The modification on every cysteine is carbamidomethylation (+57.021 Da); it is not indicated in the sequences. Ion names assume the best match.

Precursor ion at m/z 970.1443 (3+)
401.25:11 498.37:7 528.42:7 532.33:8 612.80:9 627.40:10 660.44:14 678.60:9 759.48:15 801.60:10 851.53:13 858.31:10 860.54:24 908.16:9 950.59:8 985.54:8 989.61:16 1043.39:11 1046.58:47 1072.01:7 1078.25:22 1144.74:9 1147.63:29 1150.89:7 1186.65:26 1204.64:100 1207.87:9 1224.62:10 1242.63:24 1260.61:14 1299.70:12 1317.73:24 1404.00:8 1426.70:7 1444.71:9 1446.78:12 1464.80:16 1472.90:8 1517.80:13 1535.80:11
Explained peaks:
532.33	y4
660.44	y5
759.48	y6
860.54	y7
989.61	y8
1046.58	y9
1147.63	y10
1204.64	y11
1317.73	y12
1464.80	y13
1535.80	y14
528.42	b7
627.40	b8
1260.61	b14
1444.71	b16
1186.65	y11-H2O
1299.70	y12-H2O
1446.78	y13-H2O
1517.80	y14-H2O
1242.63	b14-H2O
678.60	b15-H2O^2
1426.70	b16-H2O
Call: GGGALTAVNETDSSIAFLGTGETVQDIER
Estimated confidence: firm
Molecular formula: C122H198N34O48; Calculated monoisotopic mass: 2907.4098 Da; Precursor error: +0.4 ppm; Explained intensity: 72%; Measured neutral mass: 2907.411 Da

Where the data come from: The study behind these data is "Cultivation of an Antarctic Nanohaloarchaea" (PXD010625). Conditions of this sample: run type: fraction series; organism: Candidatus Nanohaloarchaeum antarcticus with Halorubrum lacusprofundi (enrichment co-culture); material: cells (whole cell protein extract); extract: SDS-PAGE gel slice, in-gel trypsin digest; fraction: gel slice 52-95 kDa. Peptides were produced with trypsin as the protease. Note that the instrument was Orbitrap Fusion Lumos. MS2 resolution: low (0.5 m/z tolerance).